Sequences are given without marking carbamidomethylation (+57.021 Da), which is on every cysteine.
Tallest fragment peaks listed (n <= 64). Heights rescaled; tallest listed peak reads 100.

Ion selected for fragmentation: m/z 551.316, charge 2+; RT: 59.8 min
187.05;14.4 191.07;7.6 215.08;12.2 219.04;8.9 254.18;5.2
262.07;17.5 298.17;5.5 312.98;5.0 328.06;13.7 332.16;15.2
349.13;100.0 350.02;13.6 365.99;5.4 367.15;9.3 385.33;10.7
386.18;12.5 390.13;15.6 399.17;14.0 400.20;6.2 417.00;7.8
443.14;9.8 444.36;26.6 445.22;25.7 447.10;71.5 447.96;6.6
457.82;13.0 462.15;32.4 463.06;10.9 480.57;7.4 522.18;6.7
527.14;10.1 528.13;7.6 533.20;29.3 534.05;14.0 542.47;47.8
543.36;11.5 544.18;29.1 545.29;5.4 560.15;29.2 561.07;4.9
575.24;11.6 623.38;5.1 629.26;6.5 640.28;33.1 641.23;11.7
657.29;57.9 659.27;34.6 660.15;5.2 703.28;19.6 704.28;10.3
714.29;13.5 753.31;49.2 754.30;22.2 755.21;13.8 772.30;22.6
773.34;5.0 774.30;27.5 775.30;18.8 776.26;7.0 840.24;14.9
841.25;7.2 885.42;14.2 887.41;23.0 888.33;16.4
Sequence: DVIAQIISSR [0.99]
Mods: none
Formula: C47H84N14O16
Theoretical neutral mass: 1100.6190 Da
Cleavages seen: 7 of 9
Observed mass: 1100.617 Da
Order taken from the database: D1-V2, S9-R10
Marked peaks:
* 262.07 = y2
* 349.13 = y3
* 462.15 = y4
* 575.24 = y5
* 703.28 = y6
* 774.30 = y7
* 887.41 = y8
* 444.36 = y8(2+)
* 215.08 = b2
* 328.06 = b3
* 399.17 = b4
* 527.14 = b5
* 640.28 = b6
* 753.31 = b7
* 840.24 = b8
* 187.05 = a2
* 542.47 = prec-H2O(2+)
* 350.02 = y3+i
* 463.06 = y4+i
* 641.23 = b6+i
* 704.28 = y6+i
* 754.30 = b7+i
* 841.25 = b8+i
* 888.33 = y8+i

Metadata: The protease here was trypsin. The data were collected using CID fragmentation. Fragment masses are of low resolution, good to about 0.5 m/z.